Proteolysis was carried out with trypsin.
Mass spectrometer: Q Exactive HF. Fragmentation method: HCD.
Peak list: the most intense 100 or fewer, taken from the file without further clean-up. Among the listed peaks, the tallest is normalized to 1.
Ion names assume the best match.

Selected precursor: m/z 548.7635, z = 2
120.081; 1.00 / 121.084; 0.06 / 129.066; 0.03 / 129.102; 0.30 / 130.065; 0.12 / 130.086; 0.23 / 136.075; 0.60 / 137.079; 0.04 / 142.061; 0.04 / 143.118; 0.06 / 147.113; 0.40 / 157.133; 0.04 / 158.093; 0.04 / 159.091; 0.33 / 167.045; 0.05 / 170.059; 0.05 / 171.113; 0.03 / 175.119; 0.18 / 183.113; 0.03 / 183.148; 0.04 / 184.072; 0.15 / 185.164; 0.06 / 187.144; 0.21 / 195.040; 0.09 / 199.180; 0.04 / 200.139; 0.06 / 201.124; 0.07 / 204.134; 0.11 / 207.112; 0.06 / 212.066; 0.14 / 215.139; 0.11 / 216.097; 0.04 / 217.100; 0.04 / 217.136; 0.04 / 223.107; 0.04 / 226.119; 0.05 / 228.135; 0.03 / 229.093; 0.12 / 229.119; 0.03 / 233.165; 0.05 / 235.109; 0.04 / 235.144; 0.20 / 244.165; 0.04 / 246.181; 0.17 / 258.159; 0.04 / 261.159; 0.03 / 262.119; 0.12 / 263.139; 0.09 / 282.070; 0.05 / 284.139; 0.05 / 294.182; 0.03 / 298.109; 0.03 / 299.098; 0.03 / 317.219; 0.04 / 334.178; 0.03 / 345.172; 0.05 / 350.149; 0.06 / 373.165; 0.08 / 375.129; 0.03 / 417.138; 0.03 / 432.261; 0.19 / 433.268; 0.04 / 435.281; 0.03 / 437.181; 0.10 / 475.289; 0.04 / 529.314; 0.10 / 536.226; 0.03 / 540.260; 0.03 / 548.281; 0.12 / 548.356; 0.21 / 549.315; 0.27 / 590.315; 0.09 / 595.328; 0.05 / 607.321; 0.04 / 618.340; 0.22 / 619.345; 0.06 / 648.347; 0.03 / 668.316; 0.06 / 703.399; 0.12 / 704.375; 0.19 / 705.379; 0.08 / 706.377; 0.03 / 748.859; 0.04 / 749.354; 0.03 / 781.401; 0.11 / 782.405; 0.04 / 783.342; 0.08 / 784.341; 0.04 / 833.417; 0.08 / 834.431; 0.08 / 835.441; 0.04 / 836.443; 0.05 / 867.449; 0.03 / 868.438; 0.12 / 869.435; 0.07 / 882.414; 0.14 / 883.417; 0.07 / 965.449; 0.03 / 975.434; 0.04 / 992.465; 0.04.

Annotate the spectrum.
147.113 y1
246.181 y2
432.261 y3
618.340 y4
781.401 y5
868.438 y6
229.093 b2
129.102 y1-H2O
130.086 y1-NH3
965.449 y7-NH3
212.066 b2-NH3
299.098 b3-NH3
437.181 internal SYW
536.226 internal YWW
136.075 Imm-Y
159.091 Imm-W
137.079 Imm-Y isotope
433.268 y3 isotope
619.345 y4 isotope
782.405 y5 isotope
869.435 y6 isotope

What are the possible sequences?
NNSYWWVK [0.99]